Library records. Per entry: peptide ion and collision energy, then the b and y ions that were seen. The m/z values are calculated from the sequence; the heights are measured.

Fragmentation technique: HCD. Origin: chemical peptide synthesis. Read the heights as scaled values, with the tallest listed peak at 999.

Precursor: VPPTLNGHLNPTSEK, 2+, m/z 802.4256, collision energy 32
147.113 30 y1
197.128 130 b2
363.187 30 y3
508.313 20 b5
561.288 130 y5
675.331 50 y6
704.365 150 y13++
752.891 999 y14++
788.415 30 y7
982.495 60 y9
1043.563 20 b10
1096.538 70 y10
1209.622 40 y11
1310.670 40 y12
1407.723 310 y13

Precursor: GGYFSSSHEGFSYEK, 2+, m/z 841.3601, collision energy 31
115.050 10 b2
147.113 500 y1
276.155 367 y2
278.114 999 b3
425.182 82 b4
439.219 224 y3
498.725 92 y8++
512.214 82 b5
526.251 357 y4
542.241 92 y9++
585.757 153 y10++
599.246 31 b6
622.254 20 b12++
629.273 347 y11++
673.319 112 y5
686.278 31 b7
702.807 398 y12++
730.341 591 y6
784.339 112 y13++
812.849 51 y14++
823.337 184 b8
859.383 398 y7
952.380 173 b9
996.442 398 y8
1009.401 92 b10
1083.474 306 y9
1156.469 133 b11
1170.506 398 y10
1243.501 122 b12
1257.538 693 y11
1404.607 204 y12
1406.565 51 b13
1535.607 82 b14

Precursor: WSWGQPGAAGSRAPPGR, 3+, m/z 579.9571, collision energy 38
175.119 150 y1
274.119 140 b2
329.193 20 y3
399.222 10 y8++
426.246 150 y4
434.741 20 y9++
470.260 30 y10++
497.283 80 y5
498.770 110 y11++
547.297 999 y12++
611.326 80 y13++
639.837 519 y14++
732.876 290 y15++
776.392 280 y16++
1093.586 40 y12

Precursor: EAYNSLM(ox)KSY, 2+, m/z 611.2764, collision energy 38
182.081 969 y1
201.087 799 b2
269.113 350 y2
364.150 70 b3
397.208 999 y3
544.244 549 y4
565.225 50 b5
657.328 180 y5
678.309 60 b6
744.360 250 y6
858.403 170 y7
1021.466 50 y8

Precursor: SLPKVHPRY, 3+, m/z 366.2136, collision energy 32
182.081 30 y1
201.123 100 b2
218.121 40 y3++
286.651 150 y4++
336.185 50 y5++
338.182 90 y2
400.232 240 y6++
435.235 819 y3
448.759 310 y7++
572.294 779 y4
671.362 999 y5
799.457 340 y6

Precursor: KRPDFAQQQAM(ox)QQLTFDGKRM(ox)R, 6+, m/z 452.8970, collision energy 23
175.119 30 y1
221.795 10 y5+++
249.145 20 b4++
281.821 20 b7+++
309.161 20 y7+++
322.679 30 b5++
324.507 100 b8+++
332.190 150 y5++
342.843 30 y8+++
358.198 230 b6++
367.193 60 b9+++
380.538 40 y9+++
389.703 90 y6++
390.872 50 b10+++
422.227 340 b7++
423.224 50 y10+++
439.884 90 b11+++
463.237 430 y7++
478.255 50 y3
482.570 150 b12+++
486.257 230 b8++
513.761 999 y8++
514.922 160 y12+++
525.256 40 b13+++
538.601 170 y13+++
550.286 100 b9++
570.303 360 y9++
585.804 120 b10++
634.332 90 y10++
644.352 20 b5
659.322 130 b11++
690.339 30 y17+++
698.362 140 y11++
723.351 50 b12++
771.879 20 y12++

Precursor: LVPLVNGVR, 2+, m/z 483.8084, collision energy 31
175.119 40 y1
213.160 100 b2
310.213 50 b3
331.209 40 y3
377.732 999 y7++
445.252 200 y4
544.320 689 y5
657.404 340 y6
754.457 789 y7

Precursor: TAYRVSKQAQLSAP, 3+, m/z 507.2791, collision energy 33
116.071 999 y1
173.092 80 b2
187.108 140 y2
467.759 20 b8++
492.257 50 b4
503.277 50 b9++
567.307 60 b10++
591.325 60 b5
623.849 30 b11++
667.365 40 b12++
678.357 80 b6
702.883 50 b13++
806.452 20 b7
934.510 20 b8
1005.548 30 b9
1133.606 10 b10